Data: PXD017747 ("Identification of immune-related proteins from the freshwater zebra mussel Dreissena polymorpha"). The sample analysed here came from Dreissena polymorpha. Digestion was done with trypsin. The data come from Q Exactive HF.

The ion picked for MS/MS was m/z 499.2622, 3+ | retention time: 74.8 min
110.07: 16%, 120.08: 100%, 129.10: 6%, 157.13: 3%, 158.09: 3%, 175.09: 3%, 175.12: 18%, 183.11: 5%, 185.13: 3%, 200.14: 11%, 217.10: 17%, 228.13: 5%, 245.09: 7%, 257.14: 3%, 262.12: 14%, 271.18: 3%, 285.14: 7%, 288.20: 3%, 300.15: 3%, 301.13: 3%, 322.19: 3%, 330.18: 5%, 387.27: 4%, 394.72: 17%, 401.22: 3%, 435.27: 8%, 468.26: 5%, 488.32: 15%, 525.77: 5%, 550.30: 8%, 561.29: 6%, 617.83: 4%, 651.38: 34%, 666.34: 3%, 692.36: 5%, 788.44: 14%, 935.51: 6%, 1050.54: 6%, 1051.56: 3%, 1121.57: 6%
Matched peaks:
* 175.12 = y1 +R
* 288.20 = y2 +L
* 387.27 = y3 +V
* 488.32 = y4 +T
* 651.38 = y5 +Y
* 788.44 = y6 +H
* 394.72 = y6 2+
* 935.51 = y7 +F
* 468.26 = y7 2+
* 1050.54 = y8 +D
* 525.77 = y8 2+
* 1121.57 = y9 +A
* 561.29 = y9 2+
* 617.83 = y10 2+ +L
* 262.12 = b2 +FN
* 158.09 = y1-NH3
* 271.18 = y2-NH3
* 666.34 = y11-NH3 2+
* 245.09 = b2-NH3
* 157.13 = int. LA-CO
* 185.13 = int. LA
* 200.14 = int. NL-CO
* 228.13 = int. NL
* 257.14 = int. FH-CO
* 285.14 = int. FH
* 300.15 = int. LAD
* 301.13 = int. HY
* 110.07 = imm. H
* 120.08 = imm. F
Peptide call: FNLADFHYTVLR
Certainty: 99%
Mods: none | Calculated mass: 1494.7619 Da | Mass error: +1.9 ppm | Intensity explained: 83% | Bonds covered: 10 of 11 | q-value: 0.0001 | Observed mass: 1494.765 Da | Residues whose order the peaks leave open: F1-N2